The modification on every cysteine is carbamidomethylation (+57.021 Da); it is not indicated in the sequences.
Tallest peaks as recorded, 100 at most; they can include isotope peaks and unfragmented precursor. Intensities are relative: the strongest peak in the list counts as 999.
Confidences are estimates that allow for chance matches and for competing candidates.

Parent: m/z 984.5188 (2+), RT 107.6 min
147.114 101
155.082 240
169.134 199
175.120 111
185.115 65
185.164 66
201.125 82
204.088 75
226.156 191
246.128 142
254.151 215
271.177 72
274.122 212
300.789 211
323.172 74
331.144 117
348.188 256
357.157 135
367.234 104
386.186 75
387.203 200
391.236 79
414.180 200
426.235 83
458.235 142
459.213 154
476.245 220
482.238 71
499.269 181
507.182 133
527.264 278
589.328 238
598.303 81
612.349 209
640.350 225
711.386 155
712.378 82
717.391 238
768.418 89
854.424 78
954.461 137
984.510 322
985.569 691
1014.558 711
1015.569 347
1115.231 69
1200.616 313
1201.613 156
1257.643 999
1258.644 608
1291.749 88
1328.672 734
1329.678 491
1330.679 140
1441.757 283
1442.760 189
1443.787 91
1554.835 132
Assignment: GPVCLLAGGEPTVQLQGSGK
Estimated confidence: high
PTMs: only the fixed ones; Formula: C84H142N24O28S; Theoretical neutral mass: 1967.0146 Da; Intensity explained: 80%; Backbone bonds with an ion: 13 of 19; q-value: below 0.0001; Precursor neutral mass: 1967.023 Da; Residues the ladder does not order: G1-P2, G9-E10, P11-V13, G17-G19
Marked peaks: 147.114 y1 | 348.188 y4 | 476.245 y5 | 589.328 y6 | 717.391 y7 | 1014.558 y10 | 1200.616 y12 | 1257.643 y13 | 1328.672 y14 | 1441.757 y15 | 1554.835 y16 | 155.082 b2 | 254.151 b3 | 414.180 b4 | 527.264 b5 | 640.350 b6 | 711.386 b7 | 768.418 b8 | 954.461 b10 | 458.235 y5-H2O | 459.213 y5-NH3 | 499.269 y10-NH3++ | 712.378 y15-H2O++ | 226.156 a3 | 386.186 a4 | 612.349 a6 | 984.510 precursor++ | 201.125 int. TV | 246.128 int. CL-CO | 274.122 int. CL | 357.157 int. PVC | 387.203 int. CLL | 426.235 int. PTVQ | 1015.569 y10 13C | 1201.613 y12 13C | 1258.644 y13 13C | 1329.678 y14 13C | 1330.679 y14 13C2 | 1442.760 y15 13C

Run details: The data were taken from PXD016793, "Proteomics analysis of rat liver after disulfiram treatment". This one is from Rattus norvegicus. Conditions of this sample: strain: Sprague-Dawley; material: liver; treatment: disulfiram; dose: 100 mg/kg body weight; medium: standard diet; time: 12 weeks. The protease here was trypsin. The measurements used Q Exactive as the mass spectrometer and HCD for fragmentation.